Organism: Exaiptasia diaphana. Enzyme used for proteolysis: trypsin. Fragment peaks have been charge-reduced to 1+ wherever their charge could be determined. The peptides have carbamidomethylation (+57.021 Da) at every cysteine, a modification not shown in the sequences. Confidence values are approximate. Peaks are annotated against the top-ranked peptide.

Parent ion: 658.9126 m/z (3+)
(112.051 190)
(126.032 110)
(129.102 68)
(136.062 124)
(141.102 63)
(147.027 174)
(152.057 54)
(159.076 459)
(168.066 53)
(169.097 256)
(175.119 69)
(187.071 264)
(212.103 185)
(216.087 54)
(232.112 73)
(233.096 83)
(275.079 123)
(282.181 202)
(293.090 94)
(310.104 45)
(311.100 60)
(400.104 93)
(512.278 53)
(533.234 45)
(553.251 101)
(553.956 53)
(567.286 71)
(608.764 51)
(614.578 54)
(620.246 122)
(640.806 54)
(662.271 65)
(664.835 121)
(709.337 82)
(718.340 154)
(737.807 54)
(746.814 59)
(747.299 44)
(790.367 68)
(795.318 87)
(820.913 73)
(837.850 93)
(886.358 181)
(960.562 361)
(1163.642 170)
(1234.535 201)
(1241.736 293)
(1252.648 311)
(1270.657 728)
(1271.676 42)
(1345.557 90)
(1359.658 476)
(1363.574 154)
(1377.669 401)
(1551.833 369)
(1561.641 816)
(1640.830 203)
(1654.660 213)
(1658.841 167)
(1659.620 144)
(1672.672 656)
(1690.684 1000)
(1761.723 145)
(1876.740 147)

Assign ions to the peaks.
- a2, 159.076
- y1, 175.119
- b2, 187.071
- y4, 533.234
- y8^2, 553.251
- y9-H2O^2, 608.764
- y5, 662.271
- y11-H2O^2, 737.807
- y11^2, 746.814
- y6, 790.367
- y9, 1234.535
- y10-H2O, 1345.557
- y10, 1363.574
- y12-H3PO4, 1561.641
- y12, 1659.620
- y13-H3PO4, 1690.684
- y14-H3PO4, 1761.723

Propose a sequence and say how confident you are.
* DAES(+79.97)EEEWEKEENDR - 0.99

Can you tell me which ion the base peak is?
What appears at m/z 1690.684 is y13-H3PO4, namely the last 13 residues (ESEEEWEKEENDR), charge 1+ after loss of phosphoric acid.

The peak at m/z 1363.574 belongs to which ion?
The m/z 1363.574 peak is y10, meaning the last 10 residues (EEWEKEENDR), charge 1+.

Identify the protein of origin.
RNA helicase (A0A913WUQ3), residues 146 to 160.

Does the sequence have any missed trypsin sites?
1 found, after K10.